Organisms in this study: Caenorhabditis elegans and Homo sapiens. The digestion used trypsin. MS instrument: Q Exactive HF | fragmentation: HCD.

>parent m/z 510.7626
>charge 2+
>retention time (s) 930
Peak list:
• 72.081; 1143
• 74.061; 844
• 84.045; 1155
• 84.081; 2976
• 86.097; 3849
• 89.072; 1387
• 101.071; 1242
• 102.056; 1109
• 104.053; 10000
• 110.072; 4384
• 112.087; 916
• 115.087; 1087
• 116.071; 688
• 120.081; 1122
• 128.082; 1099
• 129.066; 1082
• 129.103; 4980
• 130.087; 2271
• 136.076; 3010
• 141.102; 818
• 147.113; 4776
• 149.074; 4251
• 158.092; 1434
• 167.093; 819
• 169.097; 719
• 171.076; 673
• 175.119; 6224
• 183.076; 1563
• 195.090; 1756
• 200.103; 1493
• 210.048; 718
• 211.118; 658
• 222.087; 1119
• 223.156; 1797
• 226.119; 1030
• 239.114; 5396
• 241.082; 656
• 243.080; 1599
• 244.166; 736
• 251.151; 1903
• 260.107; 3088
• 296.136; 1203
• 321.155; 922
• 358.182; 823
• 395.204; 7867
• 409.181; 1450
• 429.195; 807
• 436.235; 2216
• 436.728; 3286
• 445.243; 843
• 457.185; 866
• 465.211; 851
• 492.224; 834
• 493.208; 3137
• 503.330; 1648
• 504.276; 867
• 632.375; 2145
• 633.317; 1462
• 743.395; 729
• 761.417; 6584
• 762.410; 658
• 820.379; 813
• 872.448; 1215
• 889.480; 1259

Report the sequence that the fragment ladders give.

The neutral mass calculated from the precursor m/z 510.7626 and charge 2+ is 1019.511 Da.

y ions, from the C-terminus, starting at water plus a proton (19.018):
y1 147.113: +128.095 = K
y? 503.330: +356.217 = a stretch of undetermined residues
y? 632.375: +129.045 = E
y? 761.417: +129.042 = E
y? 889.480: +128.063 = Q
Going from the last y ion to the whole peptide (MH+): 131.04 = M

What the steps support is MQEE<gap 356.217>K; they leave the rest open.

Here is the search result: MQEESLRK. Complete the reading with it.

SLR accounts for the 356.217 gap (calc. 356.217).
Whole peptide: calculated 1019.507 Da, measured 1019.511.

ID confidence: high, 98%
Ions assigned: 84.05 is imm(E-H2O), 84.08 is imm(K-NH3), 86.10 is imm(L/I), 101.07 is imm(Q), 102.06 is imm(E), 104.05 is imm(M), 112.09 is imm(R-NH3), 129.10 is y1-H2O, 130.09 is y1-NH3, 147.11 is y1, 243.08 is b2-NH3, 260.11 is b2, 429.20 is b7-NH3++, 436.24 is y7-H2O++, 436.73 is y7-NH3++, 445.24 is y7++, 503.33 is y4, 632.38 is y5, 761.42 is y6, 872.45 is y7-NH3, 889.48 is y7